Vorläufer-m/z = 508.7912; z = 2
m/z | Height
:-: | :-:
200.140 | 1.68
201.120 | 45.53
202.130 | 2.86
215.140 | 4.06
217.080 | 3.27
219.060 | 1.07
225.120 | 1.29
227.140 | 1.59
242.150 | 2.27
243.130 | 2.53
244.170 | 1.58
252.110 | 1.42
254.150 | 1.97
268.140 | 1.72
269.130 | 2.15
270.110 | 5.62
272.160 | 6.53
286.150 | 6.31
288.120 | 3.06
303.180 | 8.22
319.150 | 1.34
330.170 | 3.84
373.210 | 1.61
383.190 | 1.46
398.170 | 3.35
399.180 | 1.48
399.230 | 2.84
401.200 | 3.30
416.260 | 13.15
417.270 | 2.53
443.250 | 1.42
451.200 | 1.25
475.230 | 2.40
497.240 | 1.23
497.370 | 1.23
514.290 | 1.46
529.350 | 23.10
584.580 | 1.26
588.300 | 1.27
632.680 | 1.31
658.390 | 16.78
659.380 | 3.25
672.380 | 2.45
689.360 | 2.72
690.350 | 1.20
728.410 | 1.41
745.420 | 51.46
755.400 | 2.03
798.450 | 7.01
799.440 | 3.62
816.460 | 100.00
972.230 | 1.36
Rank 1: SLASELLQR
Match confidence: 0.99
Also possible: none found
PTMs: none | Molecular formula: C43H77N13O15 | Monoisotopic mass: 1015.5662 Da | Precursor neutral mass: 1015.568 Da | Peptide ends: one end was not made by the enzyme | Stretches of unproven order: S1-L2, Q8-R9
Marked peaks: b2 201.120; int. SE 217.080; int. LQ 242.150; a3 244.170; b3-H2O 254.150; int. ASE-H2O 270.110; b3 272.160; y2-NH3 286.150; int. ASE 288.120; y2 303.180; y6²⁺ 373.210; y3-NH3 399.230; int. LASE 401.200; y3 416.260; int. SELL 443.250; y4 529.350; y5 658.390; y6 745.420; y7-H2O 798.450; y7-NH3 799.440; y7 816.460

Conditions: Sample: Rattus norvegicus. Digested with trypsin. Recorded on Q Exactive HF-X.